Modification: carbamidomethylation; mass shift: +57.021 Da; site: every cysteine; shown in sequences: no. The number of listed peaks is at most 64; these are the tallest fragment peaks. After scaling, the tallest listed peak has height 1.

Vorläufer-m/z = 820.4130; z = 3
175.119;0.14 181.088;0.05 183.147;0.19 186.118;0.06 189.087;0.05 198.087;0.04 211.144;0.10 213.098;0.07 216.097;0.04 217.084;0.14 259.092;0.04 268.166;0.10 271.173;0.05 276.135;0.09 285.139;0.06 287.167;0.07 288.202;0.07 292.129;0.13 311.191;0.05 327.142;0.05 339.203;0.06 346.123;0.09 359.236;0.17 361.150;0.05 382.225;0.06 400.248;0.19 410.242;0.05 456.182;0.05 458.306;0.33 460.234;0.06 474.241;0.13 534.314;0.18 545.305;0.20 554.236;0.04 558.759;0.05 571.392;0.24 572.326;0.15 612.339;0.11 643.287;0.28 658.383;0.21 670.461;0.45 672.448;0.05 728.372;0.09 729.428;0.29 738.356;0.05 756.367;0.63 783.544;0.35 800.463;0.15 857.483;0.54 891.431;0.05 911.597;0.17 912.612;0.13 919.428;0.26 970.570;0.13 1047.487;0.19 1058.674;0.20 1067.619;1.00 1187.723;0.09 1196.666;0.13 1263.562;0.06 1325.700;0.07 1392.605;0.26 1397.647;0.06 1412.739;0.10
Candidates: {"HFDTAALYQSEEPLGAAIADALR": "50%", "HFDTAAIYQSEEPLGAAIADALR": "50%"}
Observed mass: 2458.217 Da
Fragment ions (first sequence): 175.119: y1; 198.087: internal-QS-18; 211.144: internal-PL; 216.097: internal-QS; 259.092: internal-EE; 268.166: internal-PLG; 271.173: y2-17; 285.139: b2; 288.202: y2; 292.129: internal-YQ; 339.203: internal-PLGA; 346.123: internal-SEE; 359.236: y3; 410.242: internal-PLGAA; 534.314: y11(2+); 545.305: y5; 554.236: b5-18; 558.759: b10-18(2+); 643.287: b6; 658.383: y6; 728.372: a7; 729.428: y7; 738.356: b7-18; 756.367: b7; 800.463: y8; 857.483: y9; 891.431: a8; 919.428: b8; 970.570: y10; 1047.487: b9; 1067.619: y11; 1196.666: y12; 1263.562: b11; 1325.700: y13; 1392.605: b12; 1412.739: y14
Probable second peptide in the scan: TGKLPDPASTDNAEFQIVLGIIR, charge 3, m/z 819.11; its peaks: 458.306: y4; 571.392: y5; 612.339: b6; 670.461: y6; 783.544: y7; 911.597: y8; 1058.674: y9; 1397.647: b14

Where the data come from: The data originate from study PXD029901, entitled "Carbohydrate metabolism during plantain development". Sample origin: Musa AAB Group. Recorded for this sample: material: fruit pulp; extract: phenol extraction, ammonium acetate precipitation, tryptic digest. The enzyme used for digestion was trypsin. Analysis was carried out on Q Exactive.